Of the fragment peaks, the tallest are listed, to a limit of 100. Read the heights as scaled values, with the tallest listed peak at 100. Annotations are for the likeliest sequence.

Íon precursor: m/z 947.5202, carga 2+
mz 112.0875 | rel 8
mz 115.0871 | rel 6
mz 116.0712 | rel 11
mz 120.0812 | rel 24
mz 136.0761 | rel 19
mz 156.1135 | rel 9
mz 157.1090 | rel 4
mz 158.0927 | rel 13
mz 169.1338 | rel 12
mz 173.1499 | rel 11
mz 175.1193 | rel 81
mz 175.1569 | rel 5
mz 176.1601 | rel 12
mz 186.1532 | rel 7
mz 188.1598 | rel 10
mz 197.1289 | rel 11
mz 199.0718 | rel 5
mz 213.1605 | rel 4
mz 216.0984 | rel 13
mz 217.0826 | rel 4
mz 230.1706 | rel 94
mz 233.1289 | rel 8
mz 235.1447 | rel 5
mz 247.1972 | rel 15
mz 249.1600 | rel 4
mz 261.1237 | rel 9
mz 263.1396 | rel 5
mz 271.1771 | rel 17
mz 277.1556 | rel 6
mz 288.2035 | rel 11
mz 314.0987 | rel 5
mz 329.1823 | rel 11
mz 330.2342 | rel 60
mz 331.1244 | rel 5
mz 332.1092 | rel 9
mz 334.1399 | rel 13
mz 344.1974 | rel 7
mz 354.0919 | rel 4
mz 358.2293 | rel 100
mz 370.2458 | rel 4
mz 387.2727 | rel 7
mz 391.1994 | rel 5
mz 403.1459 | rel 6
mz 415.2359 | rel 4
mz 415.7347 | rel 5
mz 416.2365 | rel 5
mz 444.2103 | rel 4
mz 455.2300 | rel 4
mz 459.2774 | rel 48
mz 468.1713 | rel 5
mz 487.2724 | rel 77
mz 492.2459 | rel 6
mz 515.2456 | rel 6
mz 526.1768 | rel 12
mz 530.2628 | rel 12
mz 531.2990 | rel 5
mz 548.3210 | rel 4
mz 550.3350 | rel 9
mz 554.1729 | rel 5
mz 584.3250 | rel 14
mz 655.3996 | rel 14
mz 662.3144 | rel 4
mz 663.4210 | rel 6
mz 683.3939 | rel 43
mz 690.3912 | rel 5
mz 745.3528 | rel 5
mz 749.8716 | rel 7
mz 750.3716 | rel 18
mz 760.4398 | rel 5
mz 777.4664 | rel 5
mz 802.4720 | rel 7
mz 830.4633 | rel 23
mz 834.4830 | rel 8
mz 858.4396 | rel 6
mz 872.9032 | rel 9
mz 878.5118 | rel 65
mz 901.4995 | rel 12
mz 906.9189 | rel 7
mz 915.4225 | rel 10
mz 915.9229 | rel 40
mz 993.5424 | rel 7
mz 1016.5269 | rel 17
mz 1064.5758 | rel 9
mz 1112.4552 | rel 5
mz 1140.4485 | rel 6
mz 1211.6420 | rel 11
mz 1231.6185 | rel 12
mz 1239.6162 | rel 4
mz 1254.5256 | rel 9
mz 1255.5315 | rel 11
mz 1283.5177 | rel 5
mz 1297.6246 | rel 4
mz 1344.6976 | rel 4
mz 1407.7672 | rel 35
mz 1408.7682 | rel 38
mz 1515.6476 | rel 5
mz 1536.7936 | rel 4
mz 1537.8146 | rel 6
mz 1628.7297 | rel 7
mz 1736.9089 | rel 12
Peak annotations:
m/z 175.12: y1
m/z 288.20: y2
m/z 387.27: y3
m/z 550.34: y4
m/z 663.42: y5
m/z 777.47: y6
m/z 878.51: y7
m/z 993.54: y8
m/z 1064.58: y9
m/z 1211.64: y10
m/z 1407.77: y12
m/z 358.23: b1
m/z 487.27: b2
m/z 584.33: b3
m/z 683.39: b4
m/z 830.46: b5
m/z 901.50: b6
m/z 1016.53: b7
m/z 1231.62: b9
m/z 1344.70: b10
m/z 157.11: y1-H2O
m/z 158.09: y1-NH3
m/z 271.18: y2-NH3
m/z 370.25: y3-NH3
m/z 760.44: y6-NH3
m/z 330.23: a1
m/z 459.28: a2
m/z 655.40: a4
m/z 802.47: a5
m/z 169.13: int PV-CO
m/z 197.13: int PV
m/z 199.07: int DT-H2O
m/z 213.16: int VL
m/z 216.10: int TN
m/z 217.08: int DT
m/z 235.14: int YV-CO
m/z 249.16: int LY-CO
m/z 263.14: int YV
m/z 277.16: int LY
m/z 329.18: int TNL
m/z 331.12: int DTN
m/z 334.14: int FAD
m/z 344.20: int PVF
m/z 391.20: int NLY
m/z 415.24: int PVFA
m/z 444.21: int DTNL
m/z 492.25: int TNLY
m/z 530.26: int PVFAD
m/z 112.09: imm(R-NH3)
m/z 120.08: imm(F)
m/z 136.08: imm(Y)
m/z 230.17: cleaved tag
m/z 1408.77: y12 isotope
Peptide: [TMT6plex]-QEPVFADTNLYVLR (prob. 99%)
Mods: a TMT 6/10/11-plex tag on the N-terminus
Formula: C84[13C]4H137N20[15N]O25
Error: +3.1 ppm
Matched intensity: 73%
Backbone bonds with an ion: 13 of 13
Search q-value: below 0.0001
Protein match: Histone-lysine N-methyltransferase Smyd1 (Smyd1, P97443)
Residues: 339-352
Organism: Mus musculus
Observed mass: 1893.026 Da

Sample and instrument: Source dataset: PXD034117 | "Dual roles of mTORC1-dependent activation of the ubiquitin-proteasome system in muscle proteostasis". Biological source: Mus musculus. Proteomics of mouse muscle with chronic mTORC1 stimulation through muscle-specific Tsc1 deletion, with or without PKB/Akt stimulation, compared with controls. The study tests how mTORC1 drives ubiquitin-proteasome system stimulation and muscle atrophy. Proteolysis: trypsin. Acquired on Q Exactive HF.